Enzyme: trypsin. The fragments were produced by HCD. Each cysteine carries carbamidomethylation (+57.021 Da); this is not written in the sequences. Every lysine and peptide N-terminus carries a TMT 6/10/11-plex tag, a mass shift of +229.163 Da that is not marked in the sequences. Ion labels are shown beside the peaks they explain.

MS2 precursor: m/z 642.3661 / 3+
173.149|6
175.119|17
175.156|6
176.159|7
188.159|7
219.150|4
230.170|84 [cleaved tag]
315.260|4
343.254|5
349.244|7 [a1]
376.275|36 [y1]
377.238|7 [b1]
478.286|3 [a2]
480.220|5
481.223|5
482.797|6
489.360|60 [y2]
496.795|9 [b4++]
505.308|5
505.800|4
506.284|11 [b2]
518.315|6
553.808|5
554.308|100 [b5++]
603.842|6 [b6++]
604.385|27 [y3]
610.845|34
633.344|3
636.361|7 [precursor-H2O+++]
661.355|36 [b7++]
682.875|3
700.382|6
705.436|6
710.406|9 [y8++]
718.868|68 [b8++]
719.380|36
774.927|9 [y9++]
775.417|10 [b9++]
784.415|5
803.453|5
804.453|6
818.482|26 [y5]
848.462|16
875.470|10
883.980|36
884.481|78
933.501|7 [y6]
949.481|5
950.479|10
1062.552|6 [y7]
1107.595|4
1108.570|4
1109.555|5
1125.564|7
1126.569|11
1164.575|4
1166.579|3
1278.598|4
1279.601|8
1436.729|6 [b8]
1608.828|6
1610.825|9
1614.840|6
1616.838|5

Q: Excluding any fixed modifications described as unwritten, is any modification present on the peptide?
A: No, none.

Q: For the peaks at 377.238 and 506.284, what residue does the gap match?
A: The separation is 129.046, consistent with glutamate (E) at residue mass 129.043.

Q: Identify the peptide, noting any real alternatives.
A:
1) FEKEDVDDIK: 0.99

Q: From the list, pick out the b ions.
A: b1, b2, b4, b5, b6, b7, b8 and b9.

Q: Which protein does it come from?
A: Synaptosomal-associated protein 47 (Snap47, Q8R570, Mus musculus), residues 249 to 258.

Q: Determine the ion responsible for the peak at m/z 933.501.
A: Assignment for m/z 933.501: y6, i.e. the last 6 residues (DVDDIK), charge 1+.

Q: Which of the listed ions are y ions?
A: y1, y2, y3, y5, y6, y7, y8 and y9.